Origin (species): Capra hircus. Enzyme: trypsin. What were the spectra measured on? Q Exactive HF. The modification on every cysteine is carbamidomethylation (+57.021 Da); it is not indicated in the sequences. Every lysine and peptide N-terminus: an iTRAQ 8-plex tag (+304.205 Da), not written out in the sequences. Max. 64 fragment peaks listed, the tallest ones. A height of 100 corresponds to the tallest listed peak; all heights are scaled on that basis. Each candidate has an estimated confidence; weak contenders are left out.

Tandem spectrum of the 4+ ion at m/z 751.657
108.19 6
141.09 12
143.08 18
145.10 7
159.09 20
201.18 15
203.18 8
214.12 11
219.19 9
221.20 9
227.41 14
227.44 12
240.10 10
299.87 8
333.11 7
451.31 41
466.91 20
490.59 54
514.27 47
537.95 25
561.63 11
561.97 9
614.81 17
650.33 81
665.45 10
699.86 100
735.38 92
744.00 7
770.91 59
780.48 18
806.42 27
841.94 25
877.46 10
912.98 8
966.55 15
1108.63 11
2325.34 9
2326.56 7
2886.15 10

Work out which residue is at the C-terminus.
Lysine, symbol K.

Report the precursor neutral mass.
From (m/z − 1.00728) × 4 we get 3002.599 Da.

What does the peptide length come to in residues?
26 amino acid residues.

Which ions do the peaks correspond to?
- 451.31: y1 +K
- 665.45: y3 +TL
- 780.48: y4 +D
- 966.55: y5 +W
- 1108.63: y7 +AA
- 614.81: b10^2+
- 650.33: b11^2+ +A
- 699.86: b12^2+ +V
- 735.38: b13^2+ +A
- 770.91: b14^2+ +A
- 806.42: b15^2+ +A
- 841.94: b16^2+ +A
- 877.46: b17^2+ +A
- 912.98: b18^2+ +A
- 143.08: int. AA
- 214.12: int. AAA
- 159.09: imm. W

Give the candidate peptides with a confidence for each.
PGERPDGSGAAVAAAAAAAAAWDTLK
Certainty: 99%

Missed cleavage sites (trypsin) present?
None were missed.

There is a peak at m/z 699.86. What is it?
The annotation at m/z 699.86 is b12^2+, which stands for the first 12 residues (PGERPDGSGAAV), charge 2+.